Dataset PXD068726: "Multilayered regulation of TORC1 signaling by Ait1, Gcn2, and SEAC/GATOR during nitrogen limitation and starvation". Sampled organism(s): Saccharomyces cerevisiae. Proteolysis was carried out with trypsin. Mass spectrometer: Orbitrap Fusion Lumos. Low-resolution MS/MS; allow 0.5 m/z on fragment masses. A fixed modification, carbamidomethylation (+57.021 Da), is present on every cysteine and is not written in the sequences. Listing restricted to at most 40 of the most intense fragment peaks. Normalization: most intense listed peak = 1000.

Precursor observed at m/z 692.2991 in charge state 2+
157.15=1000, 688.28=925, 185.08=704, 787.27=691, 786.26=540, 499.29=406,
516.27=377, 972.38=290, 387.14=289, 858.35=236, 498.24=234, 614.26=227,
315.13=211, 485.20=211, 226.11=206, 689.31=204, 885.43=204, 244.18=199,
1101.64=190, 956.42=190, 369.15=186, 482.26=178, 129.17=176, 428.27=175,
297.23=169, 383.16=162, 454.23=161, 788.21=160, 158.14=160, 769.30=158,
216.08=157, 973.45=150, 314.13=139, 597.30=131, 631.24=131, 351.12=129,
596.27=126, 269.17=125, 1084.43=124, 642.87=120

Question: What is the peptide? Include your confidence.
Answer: ALENAVGDEGNS[Phospho]K
Estimated probability: 99%
Alternative assignments: n/a

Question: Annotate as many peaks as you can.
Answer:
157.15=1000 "a2", 688.28=925 "y7-H3PO4", 185.08=704 "b2", 787.27=691 "y8-H3PO4", 786.26=540 "y7", 499.29=406 "b5",
516.27=377 "y5-H3PO4", 972.38=290 "y10-H3PO4", 387.14=289 "y4-H3PO4", 858.35=236 "y9-H3PO4", 498.24=234 "none", 614.26=227 "y5",
315.13=211 "none", 485.20=211 "y4", 226.11=206 "none", 689.31=204 "y7-H3PO4 iso1", 885.43=204 "y8", 244.18=199 "none",
1101.64=190 "y11-H3PO4", 956.42=190 "y9 or b10", 369.15=186 "none", 482.26=178 "b5-NH3", 129.17=176 "y1-H2O", 428.27=175 "b4 or y3",
297.23=169 "b3-NH3 or y2-NH3", 383.16=162 "none", 454.23=161 "none", 788.21=160 "y8-H3PO4 iso1", 158.14=160 "none", 769.30=158 "y7-NH3",
216.08=157 "y2-H3PO4", 973.45=150 "y10-H3PO4 iso1", 314.13=139 "y2 or b3", 597.30=131 "y5-NH3", 631.24=131 "y6-H3PO4", 351.12=129 "none",
596.27=126 "y5-H2O", 269.17=125 "none", 1084.43=124 "none", 642.87=120 "none"

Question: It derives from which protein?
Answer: Membrane-anchored lipid-binding protein YSP2 (YSP2, Q06681), residues 524 to 536.